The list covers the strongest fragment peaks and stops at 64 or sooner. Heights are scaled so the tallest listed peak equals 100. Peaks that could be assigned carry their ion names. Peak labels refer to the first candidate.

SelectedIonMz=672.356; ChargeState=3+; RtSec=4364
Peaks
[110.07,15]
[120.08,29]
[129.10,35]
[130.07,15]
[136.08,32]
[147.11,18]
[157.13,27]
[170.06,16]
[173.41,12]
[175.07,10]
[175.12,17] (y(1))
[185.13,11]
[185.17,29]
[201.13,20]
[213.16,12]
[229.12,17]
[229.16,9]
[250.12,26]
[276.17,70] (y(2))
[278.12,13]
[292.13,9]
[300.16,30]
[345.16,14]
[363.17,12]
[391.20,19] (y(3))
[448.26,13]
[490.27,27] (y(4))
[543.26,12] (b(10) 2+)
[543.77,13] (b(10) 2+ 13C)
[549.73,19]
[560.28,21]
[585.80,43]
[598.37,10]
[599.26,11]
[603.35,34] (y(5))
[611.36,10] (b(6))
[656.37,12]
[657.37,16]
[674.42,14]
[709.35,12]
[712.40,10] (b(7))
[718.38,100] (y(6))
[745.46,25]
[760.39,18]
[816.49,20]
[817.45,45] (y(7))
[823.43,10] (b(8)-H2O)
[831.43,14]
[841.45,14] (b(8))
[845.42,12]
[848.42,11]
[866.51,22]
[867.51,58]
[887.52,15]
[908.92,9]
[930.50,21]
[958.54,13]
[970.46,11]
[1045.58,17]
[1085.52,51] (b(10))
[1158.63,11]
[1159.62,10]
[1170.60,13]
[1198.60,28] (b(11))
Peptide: KPGTNLTEEDLVDIVDTR
Reliability: near certain, 99%
Modifications: none; Elemental formula: C85H143N23O33; Calculated monoisotopic mass: 2014.0219 Da; Intensity explained: 34%; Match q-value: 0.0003; Observed mass: 2014.046 Da; Residues the ladder does not order: K1-L6, E9-D10

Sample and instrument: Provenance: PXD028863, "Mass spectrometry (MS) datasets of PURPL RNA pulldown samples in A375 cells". The sample was sourced from Homo sapiens. The protease used was trypsin. Fragmentation by HCD; spectra measured on Orbitrap Fusion.